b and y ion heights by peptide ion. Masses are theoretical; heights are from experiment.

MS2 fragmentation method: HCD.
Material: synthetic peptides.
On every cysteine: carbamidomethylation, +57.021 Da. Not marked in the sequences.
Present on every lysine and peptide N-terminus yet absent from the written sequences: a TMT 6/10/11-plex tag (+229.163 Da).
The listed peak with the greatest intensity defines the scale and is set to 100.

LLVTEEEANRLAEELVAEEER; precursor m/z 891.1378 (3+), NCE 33
(175.119,75) y1
(304.162,100) y2
(343.254,75) b1
(433.204,25) y3
(456.338,75) b2
(555.407,50) b3
(633.284,25) y5
(692.885,50) b10++
(785.497,50) b5
(814.916,50) y14++
(845.436,25) y7
(849.467,25) b13++
(879.437,50) y15++
(913.989,75) b14++
(943.958,50) y16++
(970.531,75) b15++
(974.479,25) y8
(1020.065,50) b16++
(1043.582,25) b7
(1055.583,25) b17++
(1059.003,50) y18++
(1108.537,50) y19++
(1120.105,50) b18++
(1165.079,75) y20++
(1174.559,25) y10
(1184.626,50) b19++
(1249.147,25) b20++
(1287.643,25) y11

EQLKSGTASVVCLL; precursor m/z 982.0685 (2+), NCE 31
(245.186,9) y2
(359.213,21) b1
(405.217,27) y3
(487.271,12) b2
(504.285,3) y4
(600.355,9) b3
(601.861,15) b7++
(603.353,3) y5
(637.379,30) b8++
(680.895,94) b9++
(682.394,9) y11++
(730.430,91) b10++
(779.964,100) b11++
(859.979,45) b12++
(916.521,9) b13++
(957.613,9) b4
(1044.645,3) b5
(1101.667,3) b6
(1202.714,3) b7
(1273.752,6) b8
(1360.784,6) b9
(1459.852,9) b10
(1558.921,6) b11

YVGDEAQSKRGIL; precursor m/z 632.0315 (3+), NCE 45
(132.102,4) y1
(245.186,2) y2
(393.234,88) b1
(408.287,2) y5++
(451.803,2) y6++
(458.309,12) y4
(492.302,32) b2
(515.832,2) y7++
(549.323,21) b3
(551.351,10) y8++
(615.872,15) y9++
(664.350,100) b4
(701.896,3) y11++
(718.893,2) b9++
(751.430,7) y12++
(793.393,40) b5
(864.430,13) b6
(902.598,4) y6
(992.489,6) b7
(1030.657,3) y7
(1079.521,3) b8
(1230.737,4) y9
(1402.785,5) y11
(1501.854,2) y12

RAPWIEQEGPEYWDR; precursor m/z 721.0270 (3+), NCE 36
(175.119,100) y1
(193.639,12) b1++
(229.158,4) b2++
(277.684,6) b3++
(290.146,11) y2
(370.724,42) b4++
(386.271,18) b1
(427.266,25) b5++
(433.196,9) y6++
(457.308,8) b2
(461.706,1) y7++
(476.225,17) y3
(491.787,54) b6++
(554.361,2) b3
(555.817,35) b7++
(620.338,22) b8++
(639.289,30) y4
(648.849,20) b9++
(697.375,3) b10++
(740.440,16) b4
(761.896,17) b11++
(768.331,8) y5
(843.428,3) b12++
(853.525,6) b5
(865.384,14) y6
(922.405,36) y7
(982.567,9) b6
(993.981,5) b14++
(1051.448,12) y8
(1110.626,2) b7
(1179.506,6) y9
(1239.668,3) b8
(1296.690,2) b9
(1308.549,5) y10

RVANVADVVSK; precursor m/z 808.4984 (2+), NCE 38
(376.276,54) y1
(386.271,34) b1
(463.308,59) y2
(478.280,18) b7++
(485.340,5) b2
(527.814,6) b8++
(556.377,5) b3
(562.376,21) y3
(661.445,67) y4
(670.420,7) b4
(769.488,7) b5
(776.472,13) y5
(840.525,8) b6
(847.509,14) y6
(946.577,5) y7
(955.552,100) b7
(1054.621,8) b8
(1060.620,6) y8
(1131.657,6) y9
(1153.689,8) b9
(1230.725,9) y10
(1240.721,8) b10

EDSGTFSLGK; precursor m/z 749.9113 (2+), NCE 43
(359.213,52) b1
(376.276,34) y1
(433.297,65) y2
(474.240,100) b2
(546.381,23) y3
(561.272,19) b3
(618.293,24) b4
(633.413,22) y4
(719.341,29) b5
(780.482,10) y5
(866.409,16) b6
(881.529,3) y6
(938.551,3) y7
(953.441,18) b7
(1025.583,7) y8
(1066.525,4) b8
(1123.547,3) b9
(1140.610,3) y9

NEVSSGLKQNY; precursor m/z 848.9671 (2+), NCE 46
(182.081,2) y1
(344.213,59) b1
(424.183,2) y3
(473.256,100) b2
(572.324,31) b3
(637.379,2) b8++
(659.356,18) b4
(746.388,13) b5
(781.441,6) y4
(803.410,24) b6
(894.525,2) y5
(916.494,8) b7
(951.546,2) y6
(1038.578,2) y7
(1125.610,2) y8

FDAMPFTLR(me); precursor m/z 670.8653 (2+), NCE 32
(189.135,92) y1
(302.219,4) y2
(377.239,41) b1
(403.266,3) y3
(492.266,77) b2
(550.335,2) y4
(563.303,36) b3
(647.388,32) y5
(694.343,100) b4
(778.428,10) y6
(791.396,3) b5
(849.465,47) y7
(938.464,13) b6
(964.492,18) y8
(1039.512,17) b7
(1152.596,8) b8